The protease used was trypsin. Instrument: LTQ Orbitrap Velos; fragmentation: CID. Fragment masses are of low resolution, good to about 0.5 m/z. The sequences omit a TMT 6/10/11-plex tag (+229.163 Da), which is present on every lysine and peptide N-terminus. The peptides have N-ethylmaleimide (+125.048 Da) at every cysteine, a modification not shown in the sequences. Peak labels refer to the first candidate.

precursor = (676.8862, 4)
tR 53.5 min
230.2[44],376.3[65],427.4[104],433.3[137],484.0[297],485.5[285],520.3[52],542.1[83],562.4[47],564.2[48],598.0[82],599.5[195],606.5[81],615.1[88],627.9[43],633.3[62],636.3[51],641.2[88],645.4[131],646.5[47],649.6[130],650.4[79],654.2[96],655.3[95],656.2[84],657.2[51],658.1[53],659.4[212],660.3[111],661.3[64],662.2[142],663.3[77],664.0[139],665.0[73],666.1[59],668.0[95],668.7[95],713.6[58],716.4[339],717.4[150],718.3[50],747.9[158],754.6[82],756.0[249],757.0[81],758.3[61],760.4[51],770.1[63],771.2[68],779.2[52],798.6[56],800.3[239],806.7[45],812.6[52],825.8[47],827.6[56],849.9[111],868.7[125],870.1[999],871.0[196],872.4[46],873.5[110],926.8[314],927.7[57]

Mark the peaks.
y1 +K (376.3), y2 +G (433.3), y3 +E (562.4), y4 +P (659.4), y5 +G (716.4), y6²⁺ +H (427.4), y7²⁺ +I (484.0), y9²⁺ +ID (598.0), y12²⁺ +TPD (754.6), y14²⁺ +ID (868.7), b5²⁺ (485.5), b7²⁺ +ID (599.5), b10²⁺ +TPD (756.0), b12²⁺ +ID (870.1), b13²⁺ +I (926.8), b14³⁺ +H (664.0), a3 (713.6), y4 13C (660.3), y5 13C (717.4)

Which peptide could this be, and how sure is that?
GPKLDIDTPDIDIHGPEGK
Assignment confidence: 99%
Also possible: nothing close